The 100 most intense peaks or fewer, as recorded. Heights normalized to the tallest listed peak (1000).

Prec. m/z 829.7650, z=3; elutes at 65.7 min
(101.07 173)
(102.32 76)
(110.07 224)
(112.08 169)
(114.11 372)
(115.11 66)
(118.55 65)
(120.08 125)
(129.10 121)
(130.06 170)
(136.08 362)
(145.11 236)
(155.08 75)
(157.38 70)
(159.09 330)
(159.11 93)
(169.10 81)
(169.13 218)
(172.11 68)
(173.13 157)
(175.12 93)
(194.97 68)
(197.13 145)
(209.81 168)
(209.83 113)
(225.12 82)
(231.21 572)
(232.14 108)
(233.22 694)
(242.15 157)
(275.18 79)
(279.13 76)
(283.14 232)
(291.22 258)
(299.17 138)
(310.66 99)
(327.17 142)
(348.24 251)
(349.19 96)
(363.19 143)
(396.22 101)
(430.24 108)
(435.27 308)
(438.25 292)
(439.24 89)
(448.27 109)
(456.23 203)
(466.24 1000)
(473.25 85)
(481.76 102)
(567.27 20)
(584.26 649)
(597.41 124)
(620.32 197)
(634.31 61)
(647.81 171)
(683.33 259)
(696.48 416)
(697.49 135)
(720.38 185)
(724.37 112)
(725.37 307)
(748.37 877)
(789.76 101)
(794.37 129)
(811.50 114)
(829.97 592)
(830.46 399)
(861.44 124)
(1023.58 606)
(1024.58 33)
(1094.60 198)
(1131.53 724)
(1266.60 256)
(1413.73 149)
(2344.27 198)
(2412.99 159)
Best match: [iTRAQ4plex]-GEVTGHWYGYVAPDDVPVLLR (99%)
Molecular formula: C113[13C]3H171N28[15N]O32
Theoretical neutral mass: 2486.2716 Da
Intensity explained: 29%
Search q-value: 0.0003
Observed mass: 2486.273 Da
Peak labels: 110.07 [Imm-H], 114.11 [tag reporter], 115.11 [tag reporter], 136.08 [Imm-Y], 145.11 [whole tag], 159.09 [Imm-W], 175.12 [y(1)], 363.19 [b(6) 2+], 430.24 [b(3)], 456.23 [b(7) 2+], 597.41 [y(5)], 647.81 [b(10) 2+], 696.48 [y(6)], 725.37 [b(6)], 811.50 [y(7)], 1023.58 [y(9)], 1024.58 [y(9) M+1], 1094.60 [y(10)], 1131.53 [b(9)]

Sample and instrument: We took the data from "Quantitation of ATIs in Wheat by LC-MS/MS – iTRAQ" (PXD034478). Species in the dataset: Triticum aestivum and Triticum turgidum subsp. durum. Digestion: trypsin. Mass spectrometer: Q Exactive HF.